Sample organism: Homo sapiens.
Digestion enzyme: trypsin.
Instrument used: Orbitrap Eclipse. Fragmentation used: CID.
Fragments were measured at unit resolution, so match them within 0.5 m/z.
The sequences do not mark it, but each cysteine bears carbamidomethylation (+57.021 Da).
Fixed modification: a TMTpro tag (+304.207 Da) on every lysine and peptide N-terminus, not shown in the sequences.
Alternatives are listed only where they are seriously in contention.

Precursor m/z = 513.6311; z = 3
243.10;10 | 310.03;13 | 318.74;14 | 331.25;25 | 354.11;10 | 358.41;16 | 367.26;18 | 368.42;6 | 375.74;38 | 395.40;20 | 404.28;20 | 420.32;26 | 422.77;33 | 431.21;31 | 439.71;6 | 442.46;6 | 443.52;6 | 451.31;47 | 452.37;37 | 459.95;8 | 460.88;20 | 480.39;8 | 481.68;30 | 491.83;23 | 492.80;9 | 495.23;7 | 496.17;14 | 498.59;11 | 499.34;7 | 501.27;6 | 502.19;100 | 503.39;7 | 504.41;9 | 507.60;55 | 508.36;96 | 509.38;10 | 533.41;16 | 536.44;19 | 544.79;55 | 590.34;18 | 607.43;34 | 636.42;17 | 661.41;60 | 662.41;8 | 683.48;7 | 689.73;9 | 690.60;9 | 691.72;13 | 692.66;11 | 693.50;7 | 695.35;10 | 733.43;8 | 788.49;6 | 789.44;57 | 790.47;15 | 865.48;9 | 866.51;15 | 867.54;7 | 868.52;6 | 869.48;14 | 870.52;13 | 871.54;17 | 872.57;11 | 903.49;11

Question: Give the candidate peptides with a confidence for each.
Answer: {"VEGAQNQGK": 0.99}

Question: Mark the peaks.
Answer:
- 508.36: y2
- 661.41: b4
- 789.44: b5
- 544.79: b8(2+)
- 451.31: y1
- 375.74: y4(2+)
- 331.25: b4(2+)
- 395.40: b5(2+)
- 404.28: b1
- 590.34: b3
- 636.42: y3
- 533.41: b2
- 790.47: b5 13C
- 318.74: y3(2+)
- 903.49: b6
- 509.38: y2 13C
- 662.41: b4 13C
- 733.43: y4-NH3
- 439.71: y5(2+)

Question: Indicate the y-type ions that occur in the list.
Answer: y1, y2, y3, y4 and y5.

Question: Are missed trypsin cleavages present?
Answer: The peptide contains none.

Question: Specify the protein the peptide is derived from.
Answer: Ribosome-binding protein 1 (RRBP1, Q9P2E9), residues 302 to 310.